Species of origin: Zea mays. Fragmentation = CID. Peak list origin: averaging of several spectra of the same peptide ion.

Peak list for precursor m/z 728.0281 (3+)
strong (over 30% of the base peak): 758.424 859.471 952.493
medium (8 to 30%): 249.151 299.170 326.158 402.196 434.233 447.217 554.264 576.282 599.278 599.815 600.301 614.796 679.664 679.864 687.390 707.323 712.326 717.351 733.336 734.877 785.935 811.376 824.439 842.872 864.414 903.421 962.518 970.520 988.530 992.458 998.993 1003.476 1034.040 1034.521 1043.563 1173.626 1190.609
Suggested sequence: GAYGIVC[Carbamidomethyl]SALN[Deamidated]SETAEQVAIK
ID confidence: 90%
Elemental formula: C93H152N24O34S; Theoretical neutral mass: 2181.0623 Da; Share of listed intensity explained: 30%; Bonds covered: 6 of 20; Order not shown by the fragments: G1-V6, C7-L10, N11-S12, E16-K21
Explained peaks:
m/z 299.170: int. QVA
m/z 687.390: y6
m/z 758.424: y7
m/z 811.376: y15(2+)
m/z 859.471: y8
m/z 970.520: y9-18
m/z 988.530: y9
m/z 992.458: b10